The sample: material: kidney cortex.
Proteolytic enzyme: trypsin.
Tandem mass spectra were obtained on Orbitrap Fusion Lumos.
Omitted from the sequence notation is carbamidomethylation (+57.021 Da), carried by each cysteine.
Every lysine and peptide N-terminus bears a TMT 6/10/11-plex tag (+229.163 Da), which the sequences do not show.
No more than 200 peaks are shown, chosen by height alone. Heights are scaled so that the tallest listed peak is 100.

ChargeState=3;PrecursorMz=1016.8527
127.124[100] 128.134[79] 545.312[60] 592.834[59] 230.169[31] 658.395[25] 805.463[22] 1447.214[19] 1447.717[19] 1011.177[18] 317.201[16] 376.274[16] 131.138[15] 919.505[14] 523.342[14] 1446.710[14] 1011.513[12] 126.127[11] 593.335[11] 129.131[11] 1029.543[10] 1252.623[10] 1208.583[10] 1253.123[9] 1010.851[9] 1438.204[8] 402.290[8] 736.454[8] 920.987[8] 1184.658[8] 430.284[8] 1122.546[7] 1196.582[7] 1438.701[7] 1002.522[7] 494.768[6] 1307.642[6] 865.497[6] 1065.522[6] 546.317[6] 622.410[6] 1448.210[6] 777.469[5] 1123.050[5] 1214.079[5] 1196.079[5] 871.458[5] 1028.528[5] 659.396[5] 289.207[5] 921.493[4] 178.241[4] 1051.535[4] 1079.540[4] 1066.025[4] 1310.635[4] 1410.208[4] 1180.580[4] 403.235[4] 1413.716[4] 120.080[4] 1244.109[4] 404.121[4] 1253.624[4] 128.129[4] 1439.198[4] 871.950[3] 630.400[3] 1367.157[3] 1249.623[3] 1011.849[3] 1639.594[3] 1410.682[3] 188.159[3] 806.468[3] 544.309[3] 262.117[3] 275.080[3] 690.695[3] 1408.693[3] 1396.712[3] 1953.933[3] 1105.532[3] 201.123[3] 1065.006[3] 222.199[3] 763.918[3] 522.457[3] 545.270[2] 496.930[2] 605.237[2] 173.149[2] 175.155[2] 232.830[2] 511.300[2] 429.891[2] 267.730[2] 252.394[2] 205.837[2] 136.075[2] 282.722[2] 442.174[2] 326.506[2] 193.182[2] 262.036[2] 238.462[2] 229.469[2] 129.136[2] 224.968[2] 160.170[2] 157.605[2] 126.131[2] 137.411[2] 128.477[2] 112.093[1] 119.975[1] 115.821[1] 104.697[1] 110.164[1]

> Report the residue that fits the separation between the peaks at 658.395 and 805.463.
gap=147.068; residue=phenylalanine (F); residue mass=147.068

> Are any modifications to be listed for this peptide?
No, none to report.

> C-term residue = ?
K, that is, lysine.

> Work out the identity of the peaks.
| m/z | ion |
|---|---|
| 376.27 | y1+ |
| 523.34 | y2+ |
| 622.41 | y3+ |
| 736.45 | y4+ |
| 865.50 | y5+ |
| 511.30 | y6++ |
| 1184.66 | y7+ |
| 592.83 | y7++ |
| 1413.72 | y9+ |
| 871.46 | y12++ |
| 920.99 | y13++ |
| 1065.52 | y15++ |
| 1122.55 | y16++ |
| 1196.08 | y17++ |
| 1252.62 | y18++ |
| 317.20 | b1+ |
| 430.28 | b2+ |
| 545.31 | b3+ |
| 658.40 | b4+ |
| 805.46 | b5+ |
| 919.51 | b6+ |
| 1079.54 | b7+ |
| 1208.58 | b8+ |
| 1307.64 | b9+ |
| 1408.69 | b10+ |
| 1214.08 | b18++ |
| 1396.71 | y9-NH3+ |
| 1244.11 | y18-NH3++ |
| 289.21 | a1+ |
| 402.29 | a2+ |
| 630.40 | a4+ |
| 777.47 | a5+ |
| 1051.54 | a7+ |
| 1180.58 | a8+ |
| 1010.85 | precursor-H2O+++ |
| 1011.18 | precursor-NH3+++ |
| 201.12 | internal VT |
| 262.12 | internal FN |
| 275.08 | internal NC |
| 404.12 | internal NCE |
| 120.08 | Imm-F |
| 136.08 | Imm-Y |
| 230.17 | intact tag |
| 126.13 | reporter ion |
| 126.13 | reporter ion |
| 127.12 | reporter ion |
| 128.13 | reporter ion |
| 128.13 | reporter ion |
| 129.13 | reporter ion |
| 129.14 | reporter ion |
| 131.14 | reporter ion |
| 546.32 | b3+ isotope |
| 593.34 | y7++ isotope |
| 659.40 | b4+ isotope |
| 806.47 | b5+ isotope |
| 921.49 | y13++ isotope |
| 1011.51 | precursor-NH3+++ isotope |
| 1011.85 | precursor-NH3+++ 2nd isotope |
| 1066.03 | y15++ isotope |
| 1123.05 | y16++ isotope |
| 1196.58 | y17++ isotope |
| 1253.12 | y18++ isotope |
| 1253.62 | y18++ 2nd isotope |

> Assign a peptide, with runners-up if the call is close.
* SLDLFNCEVTNLNDYRENVFK (confidence 0.99)